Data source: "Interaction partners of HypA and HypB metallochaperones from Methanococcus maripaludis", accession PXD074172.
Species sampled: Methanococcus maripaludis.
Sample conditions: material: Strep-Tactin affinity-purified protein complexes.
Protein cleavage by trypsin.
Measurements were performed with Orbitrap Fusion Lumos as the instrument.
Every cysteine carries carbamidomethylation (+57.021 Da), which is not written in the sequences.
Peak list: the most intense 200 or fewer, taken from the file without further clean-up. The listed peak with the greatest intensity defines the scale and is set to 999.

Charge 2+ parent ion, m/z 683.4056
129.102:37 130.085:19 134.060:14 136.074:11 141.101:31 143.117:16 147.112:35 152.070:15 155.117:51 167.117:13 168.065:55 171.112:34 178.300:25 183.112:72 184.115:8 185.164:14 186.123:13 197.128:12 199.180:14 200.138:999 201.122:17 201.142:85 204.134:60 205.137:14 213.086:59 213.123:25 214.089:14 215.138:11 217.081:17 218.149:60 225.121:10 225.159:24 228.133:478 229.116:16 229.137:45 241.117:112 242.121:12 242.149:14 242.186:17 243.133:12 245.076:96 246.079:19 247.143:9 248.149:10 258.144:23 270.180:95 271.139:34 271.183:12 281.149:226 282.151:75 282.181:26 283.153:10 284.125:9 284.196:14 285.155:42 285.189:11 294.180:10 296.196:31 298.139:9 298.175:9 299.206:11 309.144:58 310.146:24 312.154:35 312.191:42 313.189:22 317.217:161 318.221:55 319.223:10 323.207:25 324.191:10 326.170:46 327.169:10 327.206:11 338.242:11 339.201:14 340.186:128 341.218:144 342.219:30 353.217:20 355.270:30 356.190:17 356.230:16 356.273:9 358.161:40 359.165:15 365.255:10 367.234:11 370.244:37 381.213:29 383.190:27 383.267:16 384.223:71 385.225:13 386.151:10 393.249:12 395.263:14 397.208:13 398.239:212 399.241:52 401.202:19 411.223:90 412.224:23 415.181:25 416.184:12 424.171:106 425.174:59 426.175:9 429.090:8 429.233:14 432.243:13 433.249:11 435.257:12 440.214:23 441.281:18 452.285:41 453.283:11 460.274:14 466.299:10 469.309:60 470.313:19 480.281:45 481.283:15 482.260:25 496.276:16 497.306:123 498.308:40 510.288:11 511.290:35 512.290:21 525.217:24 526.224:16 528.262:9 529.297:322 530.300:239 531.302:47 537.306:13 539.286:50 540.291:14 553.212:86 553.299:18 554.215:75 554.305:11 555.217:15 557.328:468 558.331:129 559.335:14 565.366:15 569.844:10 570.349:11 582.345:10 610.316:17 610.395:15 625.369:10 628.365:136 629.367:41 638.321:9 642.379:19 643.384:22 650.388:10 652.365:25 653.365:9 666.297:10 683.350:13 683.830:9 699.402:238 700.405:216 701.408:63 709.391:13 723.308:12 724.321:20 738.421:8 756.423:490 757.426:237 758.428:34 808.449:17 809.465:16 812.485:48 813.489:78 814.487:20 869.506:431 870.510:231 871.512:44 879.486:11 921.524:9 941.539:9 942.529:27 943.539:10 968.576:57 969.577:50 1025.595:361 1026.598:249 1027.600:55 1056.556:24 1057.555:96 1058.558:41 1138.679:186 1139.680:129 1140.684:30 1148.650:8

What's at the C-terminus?
That is lysine (K).

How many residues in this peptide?
Residues: 14.

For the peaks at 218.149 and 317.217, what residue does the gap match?
gap=99.068; residue=valine (V); residue mass=99.068

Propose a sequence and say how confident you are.
NIIGVIGAAPE(+14.02)VAK - highly likely, 90%

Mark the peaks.
129.102 → y1-H2O
130.085 → y1-NH3
143.117 → internal IG-CO
147.112 → y1
171.112 → internal IG
200.138 → a2
201.122 → y2-NH3
201.142 → a2 M+1
213.123 → internal PE(+14.02)-CO
215.138 → internal E(+14.02)V-CO
218.149 → y2
225.121 → internal E(+14.02)V-H2O
228.133 → b2
229.137 → b2 M+1
241.117 → internal PE(+14.02)
242.121 → internal PE(+14.02) M+1
242.149 → internal IGA
243.133 → internal E(+14.02)V
270.180 → internal IGV
271.183 → internal IGV M+1
284.196 → internal IIG
299.206 → y3-H2O
312.154 → internal APE(+14.02)
313.189 → internal IGAA
317.217 → y3
318.221 → y3 M+1
319.223 → y3 M+2
323.207 → b3-H2O
324.191 → b3-NH3
340.186 → internal PE(+14.02)V
341.218 → b3
342.219 → b3 M+1
370.244 → a4
381.213 → b4-NH3
383.190 → internal AAPE(+14.02)
383.267 → internal IIGV
398.239 → b4
399.241 → b4 M+1
411.223 → internal APE(+14.02)V
412.224 → internal APE(+14.02)V M+1
435.257 → y9^2
460.274 → y4
469.309 → a5
470.313 → a5 M+1
480.281 → b5-NH3
481.283 → b5-NH3 M+1
497.306 → b5
498.308 → b5 M+1
557.328 → y5
558.331 → y5 M+1
559.335 → y5 M+2
569.844 → y12^2
570.349 → y12^2 M+1
610.395 → b6
628.365 → y6
629.367 → y6 M+1
650.388 → b7-NH3
699.402 → y7
700.405 → y7 M+1
701.408 → y7 M+2
756.423 → y8
757.426 → y8 M+1
758.428 → y8 M+2
869.506 → y9
870.510 → y9 M+1
871.512 → y9 M+2
968.576 → y10
969.577 → y10 M+1
1025.595 → y11
1026.598 → y11 M+1
1027.600 → y11 M+2
1138.679 → y12
1139.680 → y12 M+1
1140.684 → y12 M+2

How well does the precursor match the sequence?
That is an error of -4.5 ppm, since the calculated m/z is 683.4087.

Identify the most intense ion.
The peak at m/z 200.138 is a2: the first 2 residues (NI), charge 1+, minus CO.

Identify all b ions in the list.
b2, b3, b4, b5 and b6.